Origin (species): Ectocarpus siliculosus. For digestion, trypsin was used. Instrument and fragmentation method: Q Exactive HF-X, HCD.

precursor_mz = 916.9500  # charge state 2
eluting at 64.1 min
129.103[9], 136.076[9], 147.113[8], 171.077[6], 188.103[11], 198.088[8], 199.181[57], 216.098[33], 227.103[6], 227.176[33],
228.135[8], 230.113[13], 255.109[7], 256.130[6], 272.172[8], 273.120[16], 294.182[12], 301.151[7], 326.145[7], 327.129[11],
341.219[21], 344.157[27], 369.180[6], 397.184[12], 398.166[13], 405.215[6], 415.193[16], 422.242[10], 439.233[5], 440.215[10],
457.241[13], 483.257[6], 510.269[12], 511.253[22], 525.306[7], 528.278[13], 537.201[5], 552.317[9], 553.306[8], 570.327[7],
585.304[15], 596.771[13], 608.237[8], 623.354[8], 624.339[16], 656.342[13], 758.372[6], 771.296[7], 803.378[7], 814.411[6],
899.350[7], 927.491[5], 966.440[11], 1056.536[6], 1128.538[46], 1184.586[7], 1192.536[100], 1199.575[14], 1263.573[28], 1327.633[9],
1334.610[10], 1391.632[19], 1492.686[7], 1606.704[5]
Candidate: LINTGAAPEYM[Oxidation]AYQFK (99%)
Chemical formula: C84H125N19O25S
Calculated monoisotopic mass: 1831.8815 Da
Protein: Glyceraldehyde-3-phosphate dehydrogenase (GAP, D7FSU9)
Organism: Ectocarpus siliculosus
Peak identities: y1 (147.113) | y2 (294.182) | y3 (422.242) | y4 (585.304) | y5 (656.342) | y6 (803.378) | y7 (966.440) | y9 (1192.536) | y9(2+) (596.771) | y10 (1263.573) | y11 (1334.610) | y12 (1391.632) | y13 (1492.686) | b2 (227.176) | b3 (341.219) | b6 (570.327) | y1-H2O (129.103) | y3-NH3 (405.215) | y9-CH4SO (1128.538) | y10-CH4SO (1199.575) | y12-CH4SO (1327.633) | b6-H2O (552.317) | b7-H2O (623.354) | b7-NH3 (624.339) | a2 (199.181) | internal NT-CO (188.103) | internal NT-H2O (198.088) | internal NT (216.098) | internal PE (227.103) | internal IN (228.135) | internal TGA (230.113) | internal NTG-H2O (255.109) | internal NTG (273.120) | internal TGAA (301.151) | internal NTGA (344.157) | internal AAPE (369.180) | internal PEYM[Oxidation] (537.201) | internal PEYM[Oxidation]A (608.237) | immonium Y (136.076)